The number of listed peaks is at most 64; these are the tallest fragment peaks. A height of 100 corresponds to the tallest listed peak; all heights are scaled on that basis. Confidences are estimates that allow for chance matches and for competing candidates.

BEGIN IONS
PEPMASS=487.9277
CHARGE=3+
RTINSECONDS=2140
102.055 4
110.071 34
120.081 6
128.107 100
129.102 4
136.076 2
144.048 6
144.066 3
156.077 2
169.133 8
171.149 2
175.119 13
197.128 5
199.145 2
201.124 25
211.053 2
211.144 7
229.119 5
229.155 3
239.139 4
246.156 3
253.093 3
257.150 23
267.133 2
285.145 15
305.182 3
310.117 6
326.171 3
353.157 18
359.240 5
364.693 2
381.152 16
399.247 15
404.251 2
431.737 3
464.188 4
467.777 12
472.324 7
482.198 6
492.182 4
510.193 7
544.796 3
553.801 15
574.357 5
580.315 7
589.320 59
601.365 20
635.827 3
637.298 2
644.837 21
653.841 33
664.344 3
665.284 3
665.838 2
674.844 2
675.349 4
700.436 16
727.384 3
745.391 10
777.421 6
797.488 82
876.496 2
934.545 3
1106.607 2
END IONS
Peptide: (+42.01)-LEAGDHPVELLAR (confidence 99%)
Modifications: acetylation on the N-terminus; Molecular formula: C64H104N18O21; Calculated monoisotopic mass: 1460.7623 Da; Bond coverage: 11 of 12; From protein: SPARC (SPARC, P09486); Position in protein: 206-218; Protein's organism: Homo sapiens; Neutral mass: 1460.761 Da
Fragment matches:
128.107 a1
797.488 y7
589.320 y11++
110.071 immonium H
653.841 y12++
201.124 internal-VE-CO
257.150 a2
644.837 y12-H2O++
601.365 y5
700.436 y6
381.152 internal-AGDH
285.145 b2
553.801 y10++
399.247 y7++
175.119 y1
467.777 y8++
169.133 internal-PV-CO
580.315 y11-H2O++
472.324 y4
310.117 internal-GDH
197.128 internal-PV
359.240 y3
229.119 internal-VE
102.055 immonium E
246.156 y2
544.796 y10-H2O++
326.171 internal-PVE
665.284 b6
934.545 y8
253.093 internal-DH
267.133 b2-H2O
637.298 a6

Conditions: The material is from Homo sapiens. The digestion used trypsin. Note that fragmentation was by HCD.